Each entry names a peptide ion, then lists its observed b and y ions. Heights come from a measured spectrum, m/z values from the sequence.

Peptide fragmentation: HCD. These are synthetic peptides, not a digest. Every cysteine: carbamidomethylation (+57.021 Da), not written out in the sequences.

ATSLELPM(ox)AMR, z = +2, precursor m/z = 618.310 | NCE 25
173.092,90 b(2)
175.119,40 y(1)
260.124,40 b(3)
306.159,20 y(2)
311.146,30 y(5)^2
367.688,20 y(6)^2
373.208,40 b(4)
432.209,20 y(7)^2
488.751,40 y(8)^2
502.251,120 b(5)
524.232,20 y(4)
532.267,50 y(9)^2
582.791,20 y(10)^2
615.335,90 b(6)
621.285,999 y(5)
734.369,390 y(6)
863.411,440 y(7)
976.495,100 y(8)
1063.527,140 y(9)

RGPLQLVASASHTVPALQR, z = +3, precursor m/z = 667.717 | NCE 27
175.119,116 y(1)
333.208,70 b(6)^2
382.742,93 b(7)^2
418.261,70 b(8)^2
461.267,256 y(8)^2
461.777,93 b(9)^2
504.783,70 y(9)^2
540.301,70 y(10)^2
552.325,70 b(5)
583.817,93 y(11)^2
584.352,999 y(5)
609.341,302 b(12)^2
619.336,70 y(12)^2
659.865,627 b(13)^2
665.409,116 b(6)
683.420,395 y(6)
709.399,302 b(14)^2
764.478,116 b(7)
784.468,697 y(7)
793.444,46 b(16)^2
849.986,46 b(17)^2
921.526,186 y(8)
922.547,70 b(9)
923.021,70 y(18)^2
993.584,139 b(10)
1008.559,116 y(9)
1080.616,349 b(11)
1166.628,70 y(11)

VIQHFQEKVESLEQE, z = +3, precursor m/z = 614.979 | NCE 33
148.060,999 y(1)
213.160,250 b(2)
276.119,250 y(2)
341.218,110 b(3)
441.727,20 b(7)^2
478.277,170 b(4)
505.775,90 b(8)^2
555.309,90 b(9)^2
619.830,130 b(10)^2
625.346,170 b(5)
663.346,180 b(11)^2
719.888,90 b(12)^2
753.404,180 b(6)
784.409,70 b(13)^2
848.439,30 b(14)^2
882.447,300 b(7)
961.484,10 y(8)
1010.542,80 b(8)
1090.526,10 y(9)
1109.610,40 b(9)
1238.653,40 b(10)
1325.685,10 b(11)

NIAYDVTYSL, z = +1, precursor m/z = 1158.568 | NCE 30
219.134,60 y(2)
228.134,999 b(2)
299.171,909 b(3)
382.197,60 y(3)
462.235,180 b(4)
483.245,10 y(4)
577.262,340 b(5)
676.330,160 b(6)
777.378,110 b(7)
940.441,20 b(8)

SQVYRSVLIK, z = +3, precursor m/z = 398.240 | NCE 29
147.113,939 y(1)
216.098,629 b(2)
260.197,350 y(2)
315.166,40 b(3)
317.669,10 b(5)^2
358.245,70 y(6)^2
373.281,120 y(3)
439.777,440 y(7)^2
489.311,999 y(8)^2
553.340,140 y(9)^2
559.381,40 y(5)
721.363,20 b(6)
820.431,50 b(7)
878.546,60 y(7)
933.515,50 b(8)

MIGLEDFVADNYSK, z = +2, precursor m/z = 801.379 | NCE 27
147.113,30 y(1)
234.145,90 y(2)
245.132,380 b(2)
302.153,509 b(3)
397.208,50 y(3)
415.237,90 b(4)
511.251,150 y(4)
544.280,60 b(5)
626.278,170 y(5)
659.307,40 b(6)
679.317,40 y(12)^2
697.315,490 y(6)
735.859,100 y(13)^2
796.384,300 y(7)
806.375,50 b(7)
905.444,40 b(8)
943.452,230 y(8)
1058.479,490 y(9)
1091.508,20 b(10)
1187.521,669 y(10)
1300.606,120 y(11)
1357.627,999 y(12)
1368.614,10 b(12)
1470.711,30 y(13)

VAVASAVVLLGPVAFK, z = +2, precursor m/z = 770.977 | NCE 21
147.113,40 y(1)
171.113,40 b(2)
270.181,70 b(3)
294.181,80 y(2)
341.218,60 b(4)
365.218,80 y(3)
428.250,50 b(5)
499.287,170 b(6)
561.340,210 y(5)
598.356,210 b(7)
618.361,999 y(6)
697.424,160 b(8)
731.445,270 y(7)
810.508,290 b(9)
844.529,220 y(8)
923.592,290 b(10)
943.598,260 y(9)
980.614,100 b(11)
1042.666,180 y(10)
1113.703,70 y(11)
1176.735,10 b(13)
1200.735,100 y(12)
1247.772,20 b(14)
1271.772,60 y(13)
1370.841,10 y(14)
1394.841,10 b(15)